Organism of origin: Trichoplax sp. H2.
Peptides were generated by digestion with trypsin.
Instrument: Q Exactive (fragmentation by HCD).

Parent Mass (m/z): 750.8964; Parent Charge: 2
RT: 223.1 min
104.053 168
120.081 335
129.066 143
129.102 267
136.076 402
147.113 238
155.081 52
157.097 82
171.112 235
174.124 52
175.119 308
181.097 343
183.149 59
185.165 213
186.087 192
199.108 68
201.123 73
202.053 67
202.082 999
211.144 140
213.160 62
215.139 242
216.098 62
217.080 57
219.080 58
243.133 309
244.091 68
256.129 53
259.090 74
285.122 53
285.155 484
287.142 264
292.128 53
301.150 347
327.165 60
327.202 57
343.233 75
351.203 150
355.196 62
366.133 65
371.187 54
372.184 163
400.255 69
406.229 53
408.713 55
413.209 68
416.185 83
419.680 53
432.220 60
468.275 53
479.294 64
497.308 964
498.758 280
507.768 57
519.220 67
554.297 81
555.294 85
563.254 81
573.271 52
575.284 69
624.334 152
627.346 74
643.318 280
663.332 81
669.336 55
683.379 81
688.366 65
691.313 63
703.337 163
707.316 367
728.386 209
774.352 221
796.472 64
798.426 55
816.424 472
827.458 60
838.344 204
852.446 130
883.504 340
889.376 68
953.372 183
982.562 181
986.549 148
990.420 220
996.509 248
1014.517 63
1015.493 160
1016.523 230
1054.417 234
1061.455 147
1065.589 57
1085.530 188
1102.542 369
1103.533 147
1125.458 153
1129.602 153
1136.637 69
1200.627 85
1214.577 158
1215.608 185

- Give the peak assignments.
  147.11 -> y1 +K, 343.23 -> y3 +PV, 400.26 -> y4 +G, 497.31 -> y5 +P, 683.38 -> y6 +W, 796.47 -> y7 +L, 883.50 -> y8 +S, 982.56 -> y9 +V, 1129.60 -> y10 +M(+15.99), 1200.63 -> y11 +A, 202.08 -> b2 +SN, 301.15 -> b3 +V, 372.18 -> b4 +A, 519.22 -> b5 +M(+15.99), 129.10 -> y1-H2O, 1136.64 -> y11-CH4SO, 285.16 -> internal NVA, 351.20 -> internal PGPV, 104.05 -> immonium M

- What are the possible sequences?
  SNVAM(+15.99)VSLWPGPVK
P(correct): 0.99

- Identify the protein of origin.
  Dehydrogenase/reductase SDR family member 1 (TRIADDRAFT_23710, B3RV93, Trichoplax adhaerens), residues 190 to 203.

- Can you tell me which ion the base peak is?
  The identity of the m/z 202.082 peak is b2: the first 2 residues (SN), charge 1+.

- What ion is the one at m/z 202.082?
  The signal at m/z 202.082 is annotated b2: the first 2 residues (SN), charge 1+.